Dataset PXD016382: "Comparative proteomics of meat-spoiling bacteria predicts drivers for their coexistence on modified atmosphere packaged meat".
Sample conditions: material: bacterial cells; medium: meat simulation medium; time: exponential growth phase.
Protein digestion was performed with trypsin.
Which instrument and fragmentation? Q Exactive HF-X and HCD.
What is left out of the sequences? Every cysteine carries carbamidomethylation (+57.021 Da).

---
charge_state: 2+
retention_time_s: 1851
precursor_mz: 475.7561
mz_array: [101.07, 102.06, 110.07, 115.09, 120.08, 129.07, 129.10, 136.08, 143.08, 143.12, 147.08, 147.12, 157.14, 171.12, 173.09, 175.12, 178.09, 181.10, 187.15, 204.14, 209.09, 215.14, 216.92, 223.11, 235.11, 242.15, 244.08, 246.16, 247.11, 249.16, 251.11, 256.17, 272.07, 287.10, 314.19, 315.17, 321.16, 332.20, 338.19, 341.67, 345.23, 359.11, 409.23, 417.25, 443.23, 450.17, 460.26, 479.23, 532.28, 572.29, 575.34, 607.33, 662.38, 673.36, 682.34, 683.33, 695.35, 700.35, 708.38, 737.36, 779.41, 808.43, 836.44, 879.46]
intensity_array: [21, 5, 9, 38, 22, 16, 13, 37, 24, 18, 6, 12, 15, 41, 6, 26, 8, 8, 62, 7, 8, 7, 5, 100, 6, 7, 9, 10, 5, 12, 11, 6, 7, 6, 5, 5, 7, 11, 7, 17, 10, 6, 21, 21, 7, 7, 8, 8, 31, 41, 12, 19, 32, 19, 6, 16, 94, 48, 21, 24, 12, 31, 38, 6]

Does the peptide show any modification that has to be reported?
No.

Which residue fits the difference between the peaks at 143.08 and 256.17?
Taking the difference yields 113.09, in agreement with leucine or isoleucine (L/I), residue mass 113.08.

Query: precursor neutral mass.
Evaluating 2 × (m/z − 1.00728) gives 949.498 Da.

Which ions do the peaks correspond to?
  147.12 y(1) +K
  417.25 y(4) +NGV
  532.28 y(5) +D
  695.35 y(6) +Y
  808.43 y(7) +I
  879.46 y(8) +A
  143.08 b(2) +AA
  256.17 b(3) +I
  129.10 y(1)-H2O
  115.09 a(2)
  287.10 int. DNG
  450.17 int. YDNG
  136.08 Y immonium

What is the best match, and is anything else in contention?
* AAIYDNGVK	99%
Another precursor seems to contribute: LGATFQQGK (2+, m/z 475.27): b(2) 171.12, y(2) 204.14, b(3) 242.15, y(3) 332.20, y(4) 460.26, y(5) 607.33, y(6) 708.38, y(7) 779.41, y(8) 836.44